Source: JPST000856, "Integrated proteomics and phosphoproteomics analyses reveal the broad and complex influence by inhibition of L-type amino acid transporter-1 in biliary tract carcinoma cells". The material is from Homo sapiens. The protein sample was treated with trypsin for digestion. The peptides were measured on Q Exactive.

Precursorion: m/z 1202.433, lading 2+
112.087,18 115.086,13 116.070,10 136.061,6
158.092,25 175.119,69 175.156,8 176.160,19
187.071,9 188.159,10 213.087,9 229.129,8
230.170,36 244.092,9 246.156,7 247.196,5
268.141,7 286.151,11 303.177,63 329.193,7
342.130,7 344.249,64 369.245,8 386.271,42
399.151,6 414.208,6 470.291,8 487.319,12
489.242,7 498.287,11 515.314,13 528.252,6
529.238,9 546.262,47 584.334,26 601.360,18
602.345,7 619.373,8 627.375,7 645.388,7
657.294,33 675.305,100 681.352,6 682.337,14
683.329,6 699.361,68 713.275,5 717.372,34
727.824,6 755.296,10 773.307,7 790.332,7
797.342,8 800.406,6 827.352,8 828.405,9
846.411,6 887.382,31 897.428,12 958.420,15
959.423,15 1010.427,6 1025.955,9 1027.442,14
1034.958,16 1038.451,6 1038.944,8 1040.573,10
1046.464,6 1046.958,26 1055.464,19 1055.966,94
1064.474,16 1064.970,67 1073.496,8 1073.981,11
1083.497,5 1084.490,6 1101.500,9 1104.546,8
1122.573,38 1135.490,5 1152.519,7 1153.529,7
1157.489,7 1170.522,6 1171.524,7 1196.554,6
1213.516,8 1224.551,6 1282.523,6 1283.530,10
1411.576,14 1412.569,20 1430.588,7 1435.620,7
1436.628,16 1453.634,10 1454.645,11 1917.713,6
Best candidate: [TMT6plex]-RES[Phospho]DES[Phospho]GES[Phospho]APDEGGEGAR (confidence 85%)
Calculated monoisotopic mass: 2402.8505 Da
Share of listed intensity explained: 48%
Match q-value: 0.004
Taxon: Homo sapiens
Precursor neutral mass: 2402.851 Da
Order taken from the database: S3-D4, E5-S9, G15-E16
Peaks accounted for: {"675.305": "y7", "175.119": "y1", "699.361": "b4-H3PO4", "303.177": "y3", "546.262": "y6", "386.271": "b1", "230.170": "tag ion", "657.294": "y7-H2O", "887.382": "y9", "584.334": "b3-H3PO4", "158.092": "y1-NH3", "112.087": "imm(R-NH3)", "959.423": "y10+i", "958.420": "y10", "1027.442": "y11-H3PO4", "515.314": "b2", "487.319": "a2", "286.151": "y3-NH3", "498.287": "b2-NH3", "244.092": "int(EGG)", "213.087": "int(PD)", "187.071": "int(GE)", "828.405": "b5-H3PO4", "529.238": "y6-NH3", "1213.516": "y13-H3PO4", "797.342": "b4", "229.129": "y2-NH3", "773.307": "y8-NH3", "342.130": "int(PDE)", "246.156": "y2", "489.242": "y5", "790.332": "y8", "414.208": "y4-H2O", "399.151": "int(PDEG)", "528.252": "y6-H2O"}